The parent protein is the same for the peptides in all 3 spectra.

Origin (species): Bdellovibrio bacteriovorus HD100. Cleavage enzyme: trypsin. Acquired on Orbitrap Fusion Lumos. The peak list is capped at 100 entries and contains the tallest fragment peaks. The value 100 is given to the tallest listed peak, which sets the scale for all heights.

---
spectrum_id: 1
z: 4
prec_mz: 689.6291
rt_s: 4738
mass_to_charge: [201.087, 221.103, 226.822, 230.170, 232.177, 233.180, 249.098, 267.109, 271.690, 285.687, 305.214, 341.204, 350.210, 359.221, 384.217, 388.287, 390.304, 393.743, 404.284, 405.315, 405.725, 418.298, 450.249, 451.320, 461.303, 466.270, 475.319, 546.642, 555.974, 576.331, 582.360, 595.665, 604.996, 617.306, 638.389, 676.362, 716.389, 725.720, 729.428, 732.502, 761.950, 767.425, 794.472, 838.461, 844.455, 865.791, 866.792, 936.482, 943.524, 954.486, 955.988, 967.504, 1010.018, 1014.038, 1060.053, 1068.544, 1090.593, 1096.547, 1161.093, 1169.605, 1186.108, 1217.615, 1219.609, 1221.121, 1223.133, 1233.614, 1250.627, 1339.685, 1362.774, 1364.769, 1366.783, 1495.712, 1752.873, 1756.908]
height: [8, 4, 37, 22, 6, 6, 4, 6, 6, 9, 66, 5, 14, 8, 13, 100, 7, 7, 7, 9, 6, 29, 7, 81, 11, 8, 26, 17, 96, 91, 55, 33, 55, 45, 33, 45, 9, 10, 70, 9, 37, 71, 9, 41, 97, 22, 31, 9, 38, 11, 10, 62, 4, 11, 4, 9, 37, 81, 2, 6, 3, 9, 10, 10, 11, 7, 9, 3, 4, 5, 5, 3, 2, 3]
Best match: [+304.2071]-LGYEAEEHK[+304.2071]FVDFMK[+304.2071], 99%
Fragment matches: 451.320 is y1; 582.360 is y2; 729.428 is y3; 844.455 is y4; 943.524 is y5; 1090.593 is y6; 761.950 is y7^2; 1169.605 is y14^2; 418.298 is b1; 475.319 is b2; 638.389 is b3; 767.425 is b4; 838.461 is b5; 967.504 is b6; 1096.547 is b7; 1233.614 is b8; 617.306 is b8^2; 555.974 is b9^3; 604.996 is b10^3; 1014.038 is b12^2; 676.362 is b12^3; 1161.093 is y14-NH3^2; 390.304 is a1; 201.087 is EA internal; 249.098 is EH-H2O internal; 267.109 is EH internal; 794.472 is K[+304.2071]FVD internal; 305.214 is cleaved tag

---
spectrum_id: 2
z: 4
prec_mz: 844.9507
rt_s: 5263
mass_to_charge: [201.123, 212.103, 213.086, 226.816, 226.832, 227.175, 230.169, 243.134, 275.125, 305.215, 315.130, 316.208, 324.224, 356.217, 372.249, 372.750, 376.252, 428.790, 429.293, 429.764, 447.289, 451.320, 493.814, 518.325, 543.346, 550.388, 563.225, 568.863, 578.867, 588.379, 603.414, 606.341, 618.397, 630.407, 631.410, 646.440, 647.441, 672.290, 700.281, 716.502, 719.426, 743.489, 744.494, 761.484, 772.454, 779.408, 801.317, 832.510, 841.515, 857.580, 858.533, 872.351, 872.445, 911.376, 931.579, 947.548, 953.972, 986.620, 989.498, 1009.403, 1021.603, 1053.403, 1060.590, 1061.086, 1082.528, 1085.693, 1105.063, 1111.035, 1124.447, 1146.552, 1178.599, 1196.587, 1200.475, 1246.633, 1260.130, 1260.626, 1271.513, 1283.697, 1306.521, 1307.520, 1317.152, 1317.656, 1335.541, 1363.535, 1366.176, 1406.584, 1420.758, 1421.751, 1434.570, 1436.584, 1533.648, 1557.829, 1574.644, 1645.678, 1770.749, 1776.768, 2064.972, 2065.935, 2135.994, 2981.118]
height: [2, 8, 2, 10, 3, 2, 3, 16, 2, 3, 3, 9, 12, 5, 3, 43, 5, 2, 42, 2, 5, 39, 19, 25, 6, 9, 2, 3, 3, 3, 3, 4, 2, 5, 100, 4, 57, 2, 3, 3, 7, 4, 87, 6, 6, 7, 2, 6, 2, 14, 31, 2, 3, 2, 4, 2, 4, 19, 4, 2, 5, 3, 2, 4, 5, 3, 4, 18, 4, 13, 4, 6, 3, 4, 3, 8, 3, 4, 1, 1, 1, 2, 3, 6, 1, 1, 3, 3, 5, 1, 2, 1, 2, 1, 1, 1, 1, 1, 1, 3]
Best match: [+304.2071]-AAALILEVAGGEAYADHHDFYPNPVK[+304.2071], 99%
Fragment matches: 451.320 is y1; 550.388 is y2; 647.441 is y3; 324.224 is y3^2; 761.484 is y4; 858.533 is y5; 1021.603 is y6; 1283.697 is y8; 1420.758 is y9; 779.408 is y10^2; 872.445 is y12^2; 953.972 is y13^2; 989.498 is y14^2; 1082.528 is y16^2; 1111.035 is y17^2; 1146.552 is y18^2; 1317.152 is y21^2; 376.252 is b1; 447.289 is b2; 518.325 is b3; 631.410 is b4; 744.494 is b5; 857.580 is b6; 986.620 is b7; 1085.693 is b8; 1105.063 is b19^2; 1178.599 is b20^2; 1260.130 is b21^2; 841.515 is y5-NH3; 603.414 is a4; 716.502 is a5; 212.103 is PN internal; 227.175 is LI internal; 243.134 is LE internal; 275.125 is HH internal; 315.130 is AGGE internal; 356.217 is ILE internal; 563.225 is HDFY internal; 305.215 is cleaved tag; 1317.656 is y21^2+i; 1421.751 is y9+i

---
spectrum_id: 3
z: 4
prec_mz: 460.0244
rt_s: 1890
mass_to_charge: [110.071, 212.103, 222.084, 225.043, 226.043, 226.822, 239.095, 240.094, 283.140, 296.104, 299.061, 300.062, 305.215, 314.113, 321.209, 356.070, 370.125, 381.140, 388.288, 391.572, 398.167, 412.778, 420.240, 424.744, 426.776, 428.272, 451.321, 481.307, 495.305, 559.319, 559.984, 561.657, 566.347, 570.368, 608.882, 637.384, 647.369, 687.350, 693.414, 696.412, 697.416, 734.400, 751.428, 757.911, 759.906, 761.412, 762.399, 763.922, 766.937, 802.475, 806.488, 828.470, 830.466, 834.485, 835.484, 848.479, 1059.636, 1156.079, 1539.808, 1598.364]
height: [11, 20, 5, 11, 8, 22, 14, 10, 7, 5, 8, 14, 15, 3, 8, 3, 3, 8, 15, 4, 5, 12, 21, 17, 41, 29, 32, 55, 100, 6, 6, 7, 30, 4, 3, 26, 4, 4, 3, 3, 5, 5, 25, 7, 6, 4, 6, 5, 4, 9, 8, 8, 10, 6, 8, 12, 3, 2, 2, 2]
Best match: [+304.2071]-DK[+304.2071]HPNADK[+304.2071], 99%
Fragment matches: 451.321 is y1; 566.347 is y2; 637.384 is y3; 751.428 is y4; 848.479 is y5; 424.744 is y5^2; 420.240 is b1; 426.776 is b2^2; 495.305 is b3^2; 734.400 is y4-NH3; 830.466 is y5-H2O; 212.103 is PN internal; 283.140 is PNA internal; 398.167 is PNAD internal; 570.368 is K[+304.2071]H internal; 110.071 is imm(H); 305.215 is cleaved tag

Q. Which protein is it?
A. Phenylalanine--tRNA ligase beta subunit (pheT, Q6MMJ1).

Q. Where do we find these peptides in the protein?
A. DKHPNADK (57-64), AAALILEVAGGEAYADHHDFYPNPVK (381-406), LGYEAEEHKFVDFMK (421-435).

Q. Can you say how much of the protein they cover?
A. Sequence coverage: 49/813 residues, 6%.